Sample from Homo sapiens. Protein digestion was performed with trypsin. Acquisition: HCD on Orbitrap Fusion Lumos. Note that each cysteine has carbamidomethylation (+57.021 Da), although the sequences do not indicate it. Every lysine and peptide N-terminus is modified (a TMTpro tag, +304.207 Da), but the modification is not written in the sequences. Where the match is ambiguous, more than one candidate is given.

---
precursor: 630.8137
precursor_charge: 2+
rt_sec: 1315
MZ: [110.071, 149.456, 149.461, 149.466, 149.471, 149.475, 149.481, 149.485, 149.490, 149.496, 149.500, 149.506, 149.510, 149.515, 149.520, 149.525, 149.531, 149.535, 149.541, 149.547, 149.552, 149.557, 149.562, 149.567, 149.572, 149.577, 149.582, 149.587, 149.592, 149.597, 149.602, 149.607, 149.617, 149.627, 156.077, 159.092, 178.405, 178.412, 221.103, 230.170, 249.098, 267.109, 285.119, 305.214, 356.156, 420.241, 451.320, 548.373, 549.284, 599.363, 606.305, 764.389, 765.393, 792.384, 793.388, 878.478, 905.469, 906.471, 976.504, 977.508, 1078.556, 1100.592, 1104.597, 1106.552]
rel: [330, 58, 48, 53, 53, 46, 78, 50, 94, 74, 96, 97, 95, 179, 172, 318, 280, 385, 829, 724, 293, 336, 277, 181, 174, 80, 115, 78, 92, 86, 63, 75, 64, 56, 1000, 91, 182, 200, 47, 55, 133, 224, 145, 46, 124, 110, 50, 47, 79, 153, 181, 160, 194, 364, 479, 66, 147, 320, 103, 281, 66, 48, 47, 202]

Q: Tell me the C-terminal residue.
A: Histidine, written H.

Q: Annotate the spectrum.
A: 110.07 = imm(H), 156.08 = y1, 159.09 = imm(W), 267.11 = y2-18, 285.12 = y2, 305.21 = cleaved tag, 356.16 = y3, 420.24 = b1, 549.28 = b2, 606.31 = b3, 764.39 = a4, 792.38 = b4, 905.47 = b5, 976.50 = b6

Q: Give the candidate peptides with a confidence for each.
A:
  DEGWLAEH (0.99)

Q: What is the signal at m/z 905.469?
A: The signal at m/z 905.469 is annotated b5: the first 5 residues (DEGWL), charge 1+.

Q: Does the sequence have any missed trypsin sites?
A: No.

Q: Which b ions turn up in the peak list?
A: b1, b2, b3, b4, b5 and b6.

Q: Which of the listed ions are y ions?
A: y1, y2 and y3.